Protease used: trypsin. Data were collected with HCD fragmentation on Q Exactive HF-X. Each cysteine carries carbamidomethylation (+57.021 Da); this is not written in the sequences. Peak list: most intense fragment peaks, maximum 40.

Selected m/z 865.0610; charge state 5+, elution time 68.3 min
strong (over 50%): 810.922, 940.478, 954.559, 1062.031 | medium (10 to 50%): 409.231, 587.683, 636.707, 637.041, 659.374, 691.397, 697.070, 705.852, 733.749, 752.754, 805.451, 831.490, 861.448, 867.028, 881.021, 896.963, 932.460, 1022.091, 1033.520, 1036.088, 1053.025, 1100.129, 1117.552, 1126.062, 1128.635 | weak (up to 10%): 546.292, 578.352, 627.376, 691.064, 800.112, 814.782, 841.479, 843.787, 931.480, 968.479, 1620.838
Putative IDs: {"RDTLLLELKRTPPAGVFYQGWSATPIANGSLGHDIHHPR": "90%"}
Theoretical neutral mass: 4320.2668 Da | Precursor error: +0.4 ppm | Bonds covered: 17 of 38 | Measured neutral mass: 4320.269 Da
Fragment annotation:
- 810.922: y15++
- 940.478: y18++
- 1062.031: y20++
- 954.559: b8
- 881.021: b16++
- 861.448: y16++
- 896.963: y17++
- 1128.635: b20++
- 1036.088: b18++
- 1033.520: y19++
- 733.749: b19+++
- 637.041: b17+++ M+1
- 1117.552: y21-NH3++
- 1100.129: b19++
- 636.707: b17+++
- 752.754: b20+++
- 409.231: y3
- 831.490: b15++
- 691.397: b18+++ M+1
- 1053.025: y20-H2O++
- 587.683: b16+++
- 1126.062: y21++
- 705.852: y13++
- 659.374: y5
- 931.480: y18-H2O++
- 841.479: b7
- 968.479: y8
- 814.782: b21+++
- 1620.838: y15
- 691.064: b18+++
- 546.292: y4
- 843.787: b22+++